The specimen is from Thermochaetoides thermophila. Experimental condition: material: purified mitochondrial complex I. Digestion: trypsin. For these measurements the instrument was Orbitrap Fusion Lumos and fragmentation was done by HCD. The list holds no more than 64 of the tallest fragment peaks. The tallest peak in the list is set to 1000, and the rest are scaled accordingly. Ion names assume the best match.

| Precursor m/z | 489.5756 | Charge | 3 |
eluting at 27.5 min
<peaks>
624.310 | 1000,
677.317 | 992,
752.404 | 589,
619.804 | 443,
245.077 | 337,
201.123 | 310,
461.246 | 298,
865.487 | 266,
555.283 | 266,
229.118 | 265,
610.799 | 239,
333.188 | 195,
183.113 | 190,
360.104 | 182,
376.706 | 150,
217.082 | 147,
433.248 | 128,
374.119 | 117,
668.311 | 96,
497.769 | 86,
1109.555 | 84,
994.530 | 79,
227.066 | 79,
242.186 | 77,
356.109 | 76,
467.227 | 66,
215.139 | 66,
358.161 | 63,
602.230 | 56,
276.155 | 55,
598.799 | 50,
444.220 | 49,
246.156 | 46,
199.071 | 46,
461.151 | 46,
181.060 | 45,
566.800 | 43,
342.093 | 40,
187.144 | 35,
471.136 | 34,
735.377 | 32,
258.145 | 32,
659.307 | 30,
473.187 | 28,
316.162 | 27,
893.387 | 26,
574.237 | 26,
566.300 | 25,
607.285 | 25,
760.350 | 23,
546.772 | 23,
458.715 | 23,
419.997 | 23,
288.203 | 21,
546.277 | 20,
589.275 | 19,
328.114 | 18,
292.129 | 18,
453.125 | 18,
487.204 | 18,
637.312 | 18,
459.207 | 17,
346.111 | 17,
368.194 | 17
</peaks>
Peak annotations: 201.12 a2; 217.08 int(DE-CO); 227.07 int(DE-H2O); 229.12 b2; 242.19 int(LK); 245.08 int(DE); 246.16 y2; 292.13 int(YQ); 316.16 y3-NH3; 333.19 y3; 342.09 int(DED-H2O); 356.11 int(EDE-H2O); 358.16 b3; 360.10 int(DED); 368.19 y6-NH3++; 374.12 int(EDE); 376.71 y6++; 433.25 y7++; 444.22 y4-NH3; 461.25 y4; 473.19 b4; 487.20 int(EDEL); 497.77 y8++; 546.28 y9-H2O++; 546.77 y9-NH3++; 555.28 y9++; 574.24 a5; 602.23 b5; 607.29 y5-NH3; 610.80 y10-H2O++; 619.80 y10++; 624.31 y5; 668.31 y11-H2O++; 677.32 y11++; 735.38 y6-NH3; 752.40 y6; 865.49 y7; 994.53 y8; 1109.56 y9
Match: LDEDELKYQSAR, 0.99
Mods: none
Chemical formula: C62H99N17O24
Share of listed intensity explained: 88%
Cleavages seen: 10 of 11
Protein's organism: Chaetomium thermophilum
Neutral mass: 1465.705 Da